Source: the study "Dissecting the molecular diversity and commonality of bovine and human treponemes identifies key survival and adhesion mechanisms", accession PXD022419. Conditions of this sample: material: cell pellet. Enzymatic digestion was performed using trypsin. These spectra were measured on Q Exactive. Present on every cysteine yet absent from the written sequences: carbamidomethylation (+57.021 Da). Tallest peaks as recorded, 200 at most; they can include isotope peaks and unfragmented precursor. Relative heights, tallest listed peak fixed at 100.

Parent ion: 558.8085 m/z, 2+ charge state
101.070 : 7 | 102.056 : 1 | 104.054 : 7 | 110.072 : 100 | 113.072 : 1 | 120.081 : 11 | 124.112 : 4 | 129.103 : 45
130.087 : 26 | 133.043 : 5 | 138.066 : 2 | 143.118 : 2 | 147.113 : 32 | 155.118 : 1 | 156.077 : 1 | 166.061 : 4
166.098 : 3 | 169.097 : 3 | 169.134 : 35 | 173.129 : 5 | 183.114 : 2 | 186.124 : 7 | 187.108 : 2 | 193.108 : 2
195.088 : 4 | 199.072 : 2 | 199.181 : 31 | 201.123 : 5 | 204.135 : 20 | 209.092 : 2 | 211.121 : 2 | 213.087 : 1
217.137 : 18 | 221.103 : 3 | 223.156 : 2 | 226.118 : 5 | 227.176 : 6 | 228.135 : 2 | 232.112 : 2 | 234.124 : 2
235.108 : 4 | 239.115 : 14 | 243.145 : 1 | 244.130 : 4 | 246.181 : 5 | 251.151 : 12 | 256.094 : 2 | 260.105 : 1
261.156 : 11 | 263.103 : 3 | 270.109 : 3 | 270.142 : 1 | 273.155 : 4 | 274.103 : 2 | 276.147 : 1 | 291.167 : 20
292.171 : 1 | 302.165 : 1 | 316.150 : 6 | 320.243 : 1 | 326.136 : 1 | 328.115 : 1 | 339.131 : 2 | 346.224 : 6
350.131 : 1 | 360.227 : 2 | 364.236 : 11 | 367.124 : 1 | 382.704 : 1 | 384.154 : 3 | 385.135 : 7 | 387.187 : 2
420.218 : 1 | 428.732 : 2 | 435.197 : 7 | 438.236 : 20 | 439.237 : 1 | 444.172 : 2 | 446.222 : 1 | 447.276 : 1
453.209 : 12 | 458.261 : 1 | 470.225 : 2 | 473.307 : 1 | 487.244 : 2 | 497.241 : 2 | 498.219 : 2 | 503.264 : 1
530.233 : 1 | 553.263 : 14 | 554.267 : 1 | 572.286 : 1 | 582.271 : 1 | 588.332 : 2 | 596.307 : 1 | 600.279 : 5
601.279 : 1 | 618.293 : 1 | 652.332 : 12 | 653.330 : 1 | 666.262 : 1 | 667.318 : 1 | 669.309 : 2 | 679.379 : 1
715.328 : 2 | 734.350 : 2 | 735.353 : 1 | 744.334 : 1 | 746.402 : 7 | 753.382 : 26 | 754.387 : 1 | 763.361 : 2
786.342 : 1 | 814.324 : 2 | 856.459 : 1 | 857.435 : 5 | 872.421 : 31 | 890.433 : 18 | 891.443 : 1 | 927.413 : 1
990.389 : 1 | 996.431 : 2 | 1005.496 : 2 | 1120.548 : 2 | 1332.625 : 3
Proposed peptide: LLHTVDFSGK
Estimated confidence: 0.99
PTMs: none
Molecular formula: C51H81N13O15
Monoisotopic mass: 1115.5975 Da
Cleavages seen: 8 of 9
Precursor neutral mass: 1115.602 Da
Order not fixed by the main ion series: none
Peaks accounted for:
110.072  imm H
120.081  imm F
129.103  y1-H2O+
130.087  y1-NH3+
147.113  y1+
173.129  int(TV-CO)
183.114  int(TV-H2O)
186.124  y2-H2O+
187.108  y2-NH3+
199.181  a2+
201.123  int(TV)
204.135  y2+
211.121  int(HT-CO)
221.103  int(HT-H2O)
223.156  int(LH-CO)
227.176  b2+
235.108  int(FS)
239.115  int(HT)
251.151  int(LH)
263.103  int(DF)
273.155  y3-H2O+
291.167  y3+
292.171  y3+ 13C
316.150  int(TVD)
346.224  b3-H2O+
364.236  b3+
438.236  y4+
439.237  y4+ 13C
447.276  b4-H2O+
453.209  int(HTVD)
553.263  y5+
554.267  y5+ 13C
652.332  y6+
653.330  y6+ 13C
679.379  b6+
753.382  y7+
754.387  y7+ 13C
872.421  y8-H2O+
890.433  y8+
891.443  y8+ 13C